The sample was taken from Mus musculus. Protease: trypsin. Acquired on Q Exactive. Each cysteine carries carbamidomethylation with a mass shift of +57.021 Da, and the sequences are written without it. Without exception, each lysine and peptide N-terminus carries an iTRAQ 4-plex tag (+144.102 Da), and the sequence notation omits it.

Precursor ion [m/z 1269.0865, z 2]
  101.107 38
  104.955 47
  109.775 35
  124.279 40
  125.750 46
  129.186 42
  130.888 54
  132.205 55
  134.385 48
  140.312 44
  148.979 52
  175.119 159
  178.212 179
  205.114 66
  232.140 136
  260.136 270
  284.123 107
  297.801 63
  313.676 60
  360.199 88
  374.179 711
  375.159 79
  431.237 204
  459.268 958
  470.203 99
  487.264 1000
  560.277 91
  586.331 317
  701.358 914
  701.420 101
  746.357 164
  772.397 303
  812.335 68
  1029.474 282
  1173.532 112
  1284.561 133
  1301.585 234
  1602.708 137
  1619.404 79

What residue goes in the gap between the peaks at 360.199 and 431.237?
The two peaks differ by 71.038; this matches alanine (A), residue mass 71.037.

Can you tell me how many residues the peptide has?
Its length is 22 residues.

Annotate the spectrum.
175.119 (y1 +R) | 232.140 (y2 +G) | 360.199 (y3 +Q) | 431.237 (y4 +A) | 560.277 (y5 +E) | 746.357 (y6 +W) | 1029.474 (y9 +PGE) | 1173.532 (y11 +GS) | 1301.585 (y12 +Q) | 1602.708 (y15 +SVD) | 260.136 (b1 +D) | 374.179 (b2 +N) | 487.264 (b3 +L) | 586.331 (b4 +V) | 701.358 (b5 +D) | 772.397 (b6 +A) | 1284.561 (y12-NH3) | 459.268 (a3) | 284.123 (internal PGE) | 470.203 (internal PGEW)

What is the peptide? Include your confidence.
DNLVDAYSVDQGSPGEWEAQGR (99%)

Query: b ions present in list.
b1, b2, b3, b4, b5 and b6.

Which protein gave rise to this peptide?
Sulfhydryl oxidase 2 (Qsox2, Q3TMX7), residues 559 to 580.

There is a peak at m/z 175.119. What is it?
Peak m/z 175.119 -> y1: the last residue (R), charge 1+.